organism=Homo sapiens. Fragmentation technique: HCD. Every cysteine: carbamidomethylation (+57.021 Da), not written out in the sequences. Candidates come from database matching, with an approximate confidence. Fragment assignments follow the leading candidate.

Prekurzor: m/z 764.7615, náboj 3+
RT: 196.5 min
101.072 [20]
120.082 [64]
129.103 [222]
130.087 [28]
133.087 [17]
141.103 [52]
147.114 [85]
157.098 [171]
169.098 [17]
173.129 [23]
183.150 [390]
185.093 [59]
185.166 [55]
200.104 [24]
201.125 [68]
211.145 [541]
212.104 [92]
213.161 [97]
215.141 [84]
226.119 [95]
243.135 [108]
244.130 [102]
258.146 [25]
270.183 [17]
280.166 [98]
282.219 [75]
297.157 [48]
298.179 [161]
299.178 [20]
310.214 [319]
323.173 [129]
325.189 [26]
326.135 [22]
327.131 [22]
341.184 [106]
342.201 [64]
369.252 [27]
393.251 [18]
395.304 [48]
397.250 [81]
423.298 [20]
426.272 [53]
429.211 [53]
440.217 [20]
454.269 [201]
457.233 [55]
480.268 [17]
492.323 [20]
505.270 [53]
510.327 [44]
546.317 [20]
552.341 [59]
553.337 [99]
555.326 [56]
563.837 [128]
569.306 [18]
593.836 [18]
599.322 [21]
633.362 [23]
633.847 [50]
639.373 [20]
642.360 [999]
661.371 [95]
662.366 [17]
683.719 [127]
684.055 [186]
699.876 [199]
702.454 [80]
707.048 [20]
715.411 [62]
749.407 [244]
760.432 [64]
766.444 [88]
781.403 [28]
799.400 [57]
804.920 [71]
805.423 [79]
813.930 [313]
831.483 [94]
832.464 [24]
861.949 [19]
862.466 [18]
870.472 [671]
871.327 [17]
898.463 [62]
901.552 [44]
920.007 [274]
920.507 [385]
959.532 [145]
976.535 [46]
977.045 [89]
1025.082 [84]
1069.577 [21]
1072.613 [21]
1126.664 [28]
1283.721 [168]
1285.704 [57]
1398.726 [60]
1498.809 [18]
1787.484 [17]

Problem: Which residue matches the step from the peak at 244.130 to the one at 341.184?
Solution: Delta = 97.054; match: proline (P) (residue mass 97.053).

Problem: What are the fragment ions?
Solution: [(147.114, "y1 +K"), (505.270, "y4 +TQE"), (661.371, "y5 +R"), (760.432, "y6 +V"), (831.483, "y7 +A"), (959.532, "y8 +Q"), (480.268, "y8++"), (1072.613, "y9 +I"), (593.836, "y10++ +N"), (1283.721, "y11 +P"), (642.360, "y11++"), (1398.726, "y12 +D"), (699.876, "y12++"), (749.407, "y13++ +V"), (813.930, "y14++ +E"), (870.472, "y15++ +L"), (920.007, "y16++ +V"), (976.535, "y17++ +L"), (1025.082, "y18++ +P"), (683.719, "y18+++"), (157.098, "b1 +(carb)-L"), (244.130, "b2 +S"), (341.184, "b3 +P"), (454.269, "b4 +L"), (553.337, "b5 +V"), (130.087, "y1-NH3"), (258.146, "y2-H2O"), (633.362, "y11-H2O++"), (633.847, "y11-NH3++"), (804.920, "y14-H2O++"), (805.423, "y14-NH3++"), (861.949, "y15-NH3++"), (226.119, "b2-H2O"), (323.173, "b3-H2O"), (129.103, "a1"), (426.272, "a4"), (183.150, "internal PL-CO"), (185.093, "internal SP"), (185.166, "internal LV-CO"), (200.104, "internal QA"), (211.145, "internal PL"), (212.104, "internal PN"), (213.161, "internal LV"), (215.141, "internal LE-CO"), (243.135, "internal LE"), (280.166, "internal SPL-H2O"), (298.179, "internal SPL"), (310.214, "internal PLV"), (325.189, "internal PNI"), (327.131, "internal DPN"), (423.298, "internal PLVL"), (440.217, "internal DPNI"), (457.233, "internal LEVD"), (552.341, "internal PLVLE"), (101.072, "Imm-Q"), (684.055, "y18+++ isotope"), (920.507, "y16++ isotope"), (977.045, "y17++ isotope")]

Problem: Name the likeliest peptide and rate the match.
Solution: (carb)-LSPLVLEVDPNIQAVRTQEK
Certainty: high
Not ruled out: nothing close